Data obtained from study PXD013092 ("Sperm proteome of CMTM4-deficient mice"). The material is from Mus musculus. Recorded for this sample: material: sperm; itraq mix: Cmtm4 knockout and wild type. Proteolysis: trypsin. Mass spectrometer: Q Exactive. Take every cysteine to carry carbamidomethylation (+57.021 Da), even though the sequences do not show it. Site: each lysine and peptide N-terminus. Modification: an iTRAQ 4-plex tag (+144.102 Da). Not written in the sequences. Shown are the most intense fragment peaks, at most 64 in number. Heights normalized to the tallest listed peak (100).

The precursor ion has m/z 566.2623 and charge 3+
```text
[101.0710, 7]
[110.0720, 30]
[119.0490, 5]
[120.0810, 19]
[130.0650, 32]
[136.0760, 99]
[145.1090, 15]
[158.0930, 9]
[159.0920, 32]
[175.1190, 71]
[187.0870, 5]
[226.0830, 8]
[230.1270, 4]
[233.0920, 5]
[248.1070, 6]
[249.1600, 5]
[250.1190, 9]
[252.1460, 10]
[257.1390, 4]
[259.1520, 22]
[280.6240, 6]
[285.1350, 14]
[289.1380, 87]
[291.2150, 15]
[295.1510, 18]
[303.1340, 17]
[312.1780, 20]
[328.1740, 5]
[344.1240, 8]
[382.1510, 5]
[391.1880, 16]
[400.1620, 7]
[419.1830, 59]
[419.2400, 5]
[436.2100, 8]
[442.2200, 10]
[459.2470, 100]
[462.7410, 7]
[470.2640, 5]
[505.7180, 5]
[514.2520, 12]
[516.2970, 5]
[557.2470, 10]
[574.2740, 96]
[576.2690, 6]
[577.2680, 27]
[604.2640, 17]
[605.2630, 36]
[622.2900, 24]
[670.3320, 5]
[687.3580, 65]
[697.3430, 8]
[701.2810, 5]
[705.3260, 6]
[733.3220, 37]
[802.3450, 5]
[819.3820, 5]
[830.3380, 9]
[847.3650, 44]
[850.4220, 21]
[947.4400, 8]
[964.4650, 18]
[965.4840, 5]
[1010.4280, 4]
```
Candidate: NCWQNYLDFHR
Estimated probability: 0.99
Molecular formula: C73[13C]3H105N22[15N]O20S | Monoisotopic mass: 1695.7698 Da | Precursor error: -2.8 ppm | Matched intensity: 73% | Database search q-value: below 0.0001 | Source protein: Cytochrome c oxidase subunit 6B1 (Cox6b1, P56391) | Species: Mus musculus | Measured neutral mass: 1695.765 Da | Stretches of unproven order: none
Interpreted peaks:
* 175.12 = y1 +R
* 312.18 = y2 +H
* 459.25 = y3 +F
* 230.13 = y3(2+)
* 574.27 = y4 +D
* 687.36 = y5 +L
* 850.42 = y6 +Y
* 964.47 = y7 +N
* 259.15 = b1 +N
* 419.18 = b2 +C
* 605.26 = b3 +W
* 733.32 = b4 +Q
* 847.37 = b5 +N
* 1010.43 = b6 +Y
* 158.09 = y1-NH3
* 295.15 = y2-NH3
* 442.22 = y3-NH3
* 557.25 = y4-NH3
* 670.33 = y5-NH3
* 947.44 = y7-NH3
* 830.34 = b5-NH3
* 391.19 = a2
* 577.27 = a3
* 705.33 = a4
* 257.14 = int FH-CO
* 285.14 = int FH
* 400.16 = int DFH
* 101.07 = imm Q
* 110.07 = imm H
* 120.08 = imm F
* 136.08 = imm Y
* 159.09 = imm W
* 145.11 = cleaved tag